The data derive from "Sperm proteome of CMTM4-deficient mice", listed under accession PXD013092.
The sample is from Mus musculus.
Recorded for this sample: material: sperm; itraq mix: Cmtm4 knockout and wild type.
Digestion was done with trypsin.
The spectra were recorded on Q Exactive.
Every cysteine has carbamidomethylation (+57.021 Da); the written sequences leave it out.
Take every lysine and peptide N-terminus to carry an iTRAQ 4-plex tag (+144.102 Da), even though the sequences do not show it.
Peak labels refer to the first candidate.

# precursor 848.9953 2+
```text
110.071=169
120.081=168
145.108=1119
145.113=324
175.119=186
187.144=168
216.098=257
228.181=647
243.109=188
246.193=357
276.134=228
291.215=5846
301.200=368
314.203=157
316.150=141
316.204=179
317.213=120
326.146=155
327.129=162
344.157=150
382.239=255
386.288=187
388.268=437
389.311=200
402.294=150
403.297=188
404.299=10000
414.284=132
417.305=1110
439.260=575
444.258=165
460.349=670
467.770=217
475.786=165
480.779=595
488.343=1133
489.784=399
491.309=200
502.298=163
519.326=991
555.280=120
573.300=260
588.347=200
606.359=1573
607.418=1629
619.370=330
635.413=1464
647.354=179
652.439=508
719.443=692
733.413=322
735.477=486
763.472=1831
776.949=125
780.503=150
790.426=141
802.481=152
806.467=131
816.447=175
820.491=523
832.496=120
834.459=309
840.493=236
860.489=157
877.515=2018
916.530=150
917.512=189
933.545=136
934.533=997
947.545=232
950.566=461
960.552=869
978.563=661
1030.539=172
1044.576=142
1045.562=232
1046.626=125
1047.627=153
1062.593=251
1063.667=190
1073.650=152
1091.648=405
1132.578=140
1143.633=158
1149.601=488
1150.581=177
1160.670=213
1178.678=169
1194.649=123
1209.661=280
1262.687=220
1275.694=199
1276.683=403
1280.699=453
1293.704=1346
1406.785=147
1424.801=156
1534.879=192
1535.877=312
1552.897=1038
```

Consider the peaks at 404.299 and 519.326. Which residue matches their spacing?
Delta = 115.027; match: aspartate (D) (residue mass 115.027).

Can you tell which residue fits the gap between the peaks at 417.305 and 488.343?
Peak-to-peak difference 71.038; matches alanine (A), residue mass 71.037.

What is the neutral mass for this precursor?
Neutral mass = 2 × (m/z − 1.00728) = 1695.976 Da.

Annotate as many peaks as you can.
y1 +K 291.215, y2 +L 404.299, y3 +D 519.326, y4 +S 606.359, y5 +L 719.443, y6 +T 820.491, y7 +N 934.533, y7(2+) 467.770, y8 +Q 1062.593, y9 +F 1209.661, y10 +A 1280.699, b1 +K 417.305, b2 +A 488.343, b3 +F 635.413, b4 +Q 763.472, b5 +N 877.515, b5(2+) 439.260, b6 +T 978.563, b6(2+) 489.784, b7 +L 1091.648, b8 +S 1178.678, b9 +D 1293.704, b9(2+) 647.354, b10 +L 1406.785, y2-H2O 386.288, y3-NH3 502.298, y4-H2O 588.347, y6-H2O 802.481, y7-H2O 916.530, y7-NH3 917.512, y8-H2O 1044.576, y8-NH3 1045.562, y10-H2O 1262.687, b5-NH3 860.489, b6-H2O 960.552, b6-H2O(2+) 480.779, b8-H2O 1160.670, b9-H2O 1275.694, b9-NH3 1276.683, a1 389.311, a2 460.349, a3 607.418, a4 735.477, a6 950.566, p-NH3(2+) 840.493, internal NT 216.098, internal QN 243.109, internal FQ 276.134, internal LSD 316.150, internal QNT-H2O 326.146, internal QNT 344.157, imm F 120.081, intact tag 145.108

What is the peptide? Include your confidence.
KAFQNTLSDLK
Match probability: 0.90
Other candidates: none found